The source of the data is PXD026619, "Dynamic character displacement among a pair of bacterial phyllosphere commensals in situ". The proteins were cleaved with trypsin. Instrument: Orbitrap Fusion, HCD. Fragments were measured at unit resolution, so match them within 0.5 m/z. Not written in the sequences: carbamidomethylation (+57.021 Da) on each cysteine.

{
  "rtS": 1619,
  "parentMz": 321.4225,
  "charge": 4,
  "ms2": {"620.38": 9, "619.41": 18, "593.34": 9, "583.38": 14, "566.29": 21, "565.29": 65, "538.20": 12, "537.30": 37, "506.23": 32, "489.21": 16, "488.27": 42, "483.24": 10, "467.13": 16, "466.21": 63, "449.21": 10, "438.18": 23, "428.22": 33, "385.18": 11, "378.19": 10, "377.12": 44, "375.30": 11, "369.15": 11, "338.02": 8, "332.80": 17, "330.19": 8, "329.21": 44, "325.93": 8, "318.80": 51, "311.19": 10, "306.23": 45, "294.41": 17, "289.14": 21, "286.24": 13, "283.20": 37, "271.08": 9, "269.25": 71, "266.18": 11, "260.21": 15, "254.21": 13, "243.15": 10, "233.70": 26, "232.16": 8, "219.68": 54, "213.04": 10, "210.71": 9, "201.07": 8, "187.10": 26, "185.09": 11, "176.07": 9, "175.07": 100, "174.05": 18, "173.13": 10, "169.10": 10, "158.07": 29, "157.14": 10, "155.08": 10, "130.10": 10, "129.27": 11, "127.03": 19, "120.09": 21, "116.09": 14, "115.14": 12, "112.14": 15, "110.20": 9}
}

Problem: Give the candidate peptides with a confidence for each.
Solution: {"VGDRHVLEAMR": 0.99}

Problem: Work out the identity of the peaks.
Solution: [(110.20, "Imm-H"), (157.14, "b2+"), (158.07, "y1-NH3+"), (175.07, "y1+"), (283.20, "b5++"), (289.14, "y2-NH3+"), (306.23, "y2+"), (332.80, "b6++"), (377.12, "y3+"), (378.19, "y3+ 13C"), (428.22, "b4+ or y7++"), (506.23, "y4+"), (565.29, "b5+"), (566.29, "b5+ 13C"), (619.41, "y5+"), (620.38, "y5+ 13C")]

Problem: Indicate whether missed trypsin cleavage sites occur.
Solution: 1 missed, following R4.

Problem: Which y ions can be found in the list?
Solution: y1, y2, y3, y4 and y5.

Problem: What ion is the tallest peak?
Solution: What appears at m/z 175.07 is y1+, namely the last residue (R), charge 1+.